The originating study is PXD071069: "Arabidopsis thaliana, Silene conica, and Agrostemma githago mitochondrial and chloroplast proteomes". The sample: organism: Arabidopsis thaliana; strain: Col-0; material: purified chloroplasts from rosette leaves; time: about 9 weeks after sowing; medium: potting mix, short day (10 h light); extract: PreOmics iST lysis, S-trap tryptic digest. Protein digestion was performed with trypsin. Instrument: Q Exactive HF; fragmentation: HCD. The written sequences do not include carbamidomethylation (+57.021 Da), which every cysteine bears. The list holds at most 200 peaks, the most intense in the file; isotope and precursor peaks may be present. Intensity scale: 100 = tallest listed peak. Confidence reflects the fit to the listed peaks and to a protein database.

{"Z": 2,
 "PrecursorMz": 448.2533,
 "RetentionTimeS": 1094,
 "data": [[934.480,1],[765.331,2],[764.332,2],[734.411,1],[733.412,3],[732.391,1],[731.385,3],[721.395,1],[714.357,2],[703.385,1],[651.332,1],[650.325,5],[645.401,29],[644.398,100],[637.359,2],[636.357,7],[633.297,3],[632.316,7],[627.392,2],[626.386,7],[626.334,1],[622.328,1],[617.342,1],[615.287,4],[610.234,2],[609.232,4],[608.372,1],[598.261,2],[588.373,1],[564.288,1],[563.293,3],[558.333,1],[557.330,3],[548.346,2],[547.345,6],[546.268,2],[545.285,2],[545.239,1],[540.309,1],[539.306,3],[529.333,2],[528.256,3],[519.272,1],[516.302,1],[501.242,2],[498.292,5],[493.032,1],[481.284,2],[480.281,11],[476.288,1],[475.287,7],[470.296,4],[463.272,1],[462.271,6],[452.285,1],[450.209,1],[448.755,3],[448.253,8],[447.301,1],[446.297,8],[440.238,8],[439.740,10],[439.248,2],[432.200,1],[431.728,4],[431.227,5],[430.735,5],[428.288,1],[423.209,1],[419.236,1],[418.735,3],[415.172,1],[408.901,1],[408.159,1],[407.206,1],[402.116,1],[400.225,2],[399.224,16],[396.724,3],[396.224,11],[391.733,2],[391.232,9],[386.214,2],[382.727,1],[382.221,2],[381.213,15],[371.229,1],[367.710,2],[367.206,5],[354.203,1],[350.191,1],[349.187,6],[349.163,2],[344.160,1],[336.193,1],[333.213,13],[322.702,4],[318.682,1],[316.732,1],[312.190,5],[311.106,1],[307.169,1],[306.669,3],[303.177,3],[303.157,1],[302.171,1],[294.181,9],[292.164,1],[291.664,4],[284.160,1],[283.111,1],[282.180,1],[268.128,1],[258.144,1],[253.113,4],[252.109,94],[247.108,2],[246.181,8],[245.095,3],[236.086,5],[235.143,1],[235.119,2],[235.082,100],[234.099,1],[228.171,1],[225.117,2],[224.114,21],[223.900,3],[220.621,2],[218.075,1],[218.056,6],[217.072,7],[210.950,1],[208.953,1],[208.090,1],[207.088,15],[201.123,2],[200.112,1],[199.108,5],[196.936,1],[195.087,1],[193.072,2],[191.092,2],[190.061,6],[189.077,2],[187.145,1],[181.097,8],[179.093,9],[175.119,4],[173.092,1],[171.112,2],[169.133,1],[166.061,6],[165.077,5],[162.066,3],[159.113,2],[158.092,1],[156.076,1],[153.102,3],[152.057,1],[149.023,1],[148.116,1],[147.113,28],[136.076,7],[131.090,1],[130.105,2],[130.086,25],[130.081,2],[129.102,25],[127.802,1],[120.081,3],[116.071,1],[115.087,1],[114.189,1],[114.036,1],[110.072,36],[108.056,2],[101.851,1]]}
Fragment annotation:
m/z 147.113: y1 +K
m/z 246.181: y2 +V
m/z 333.213: y3 +S
m/z 446.297: y4 +L
m/z 547.345: y5 +T
m/z 644.398: y6 +P
m/z 322.702: y6^2
m/z 391.232: y7^2 +H
m/z 252.109: b2 +NH
m/z 349.163: b3 +P
m/z 450.209: b4 +T
m/z 563.293: b5 +L
m/z 650.325: b6 +S
m/z 129.102: y1-H2O
m/z 130.086: y1-NH3
m/z 228.171: y2-H2O
m/z 428.288: y4-H2O
m/z 529.333: y5-H2O
m/z 626.386: y6-H2O
m/z 234.099: b2-H2O
m/z 235.082: b2-NH3
m/z 432.200: b4-H2O
m/z 545.285: b5-H2O
m/z 546.268: b5-NH3
m/z 632.316: b6-H2O
m/z 633.297: b6-NH3
m/z 731.385: b7-H2O
m/z 224.114: a2
m/z 622.328: a6
m/z 439.248: prec-H2O^2
m/z 439.740: prec-NH3^2
m/z 448.253: prec^2
m/z 171.112: PT-CO internal
m/z 181.097: PT-H2O internal
m/z 199.108: PT internal
m/z 201.123: LS internal
m/z 235.119: HP internal
m/z 284.160: TLS-H2O internal
m/z 294.181: PTL-H2O internal
m/z 302.171: TLS internal
m/z 312.190: PTL internal
m/z 399.224: PTLS internal
m/z 498.292: PTLSV internal
m/z 110.072: immonium H
m/z 130.105: y1-H2O isotope
m/z 131.090: y1-NH3 isotope
m/z 148.116: y1 isotope
m/z 200.112: PT internal isotope
m/z 225.117: a2 isotope
m/z 236.086: b2-NH3 isotope
m/z 253.113: b2 isotope
m/z 391.733: y7^2 isotope
m/z 400.225: PTLS internal isotope
m/z 440.238: prec-NH3^2 isotope
m/z 447.301: y4 isotope
m/z 448.755: prec^2 isotope
m/z 548.346: y5 isotope
m/z 627.392: y6-H2O isotope
m/z 645.401: y6 isotope
m/z 651.332: b6 isotope
m/z 732.391: b7-H2O isotope
Best hit: NHPTLSVK - very high
Theoretical neutral mass: 894.4923 Da
Precursor mass error: -0.3 ppm
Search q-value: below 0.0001
Neutral mass: 894.492 Da